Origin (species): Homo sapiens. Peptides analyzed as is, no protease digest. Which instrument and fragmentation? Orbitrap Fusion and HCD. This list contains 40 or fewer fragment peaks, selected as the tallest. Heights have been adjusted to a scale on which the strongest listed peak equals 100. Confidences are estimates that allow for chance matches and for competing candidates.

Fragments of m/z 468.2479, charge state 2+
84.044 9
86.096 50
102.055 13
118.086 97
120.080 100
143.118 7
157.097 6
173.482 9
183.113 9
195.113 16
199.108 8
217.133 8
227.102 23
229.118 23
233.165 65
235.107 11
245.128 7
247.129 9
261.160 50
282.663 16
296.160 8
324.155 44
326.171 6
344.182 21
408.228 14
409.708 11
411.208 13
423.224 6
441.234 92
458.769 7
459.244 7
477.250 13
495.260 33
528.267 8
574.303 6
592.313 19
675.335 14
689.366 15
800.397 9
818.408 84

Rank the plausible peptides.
{"FLFSPPEV": "99%"}

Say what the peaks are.
120.080 Imm-F | 118.086 y1 | 441.234 y4 | 818.408 b7 | 233.165 a2 | 261.160 b2 | 86.096 Imm-L/I | 324.155 internal PPE | 495.260 b4 | 227.102 internal PE | 229.118 y2-H2O | 344.182 y3 | 592.313 b5 | 195.113 internal PP | 689.366 b6 | 408.228 b3 | 675.335 y6 | 102.055 Imm-E | 477.250 b4-H2O | 235.107 internal FS | 84.044 Imm-E-H2O | 800.397 b7-H2O | 247.129 y2 | 199.108 internal PE-CO | 528.267 y5 | 459.244 parent-H2O 2+ | 423.224 y4-H2O | 574.303 b5-H2O | 326.171 y3-H2O

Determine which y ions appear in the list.
y1, y2, y3, y4, y5 and y6.

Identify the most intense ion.
The peak at m/z 120.080 belongs to Imm-F, i.e. the immonium ion of phenylalanine.

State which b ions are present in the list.
b2, b3, b4, b5, b6 and b7.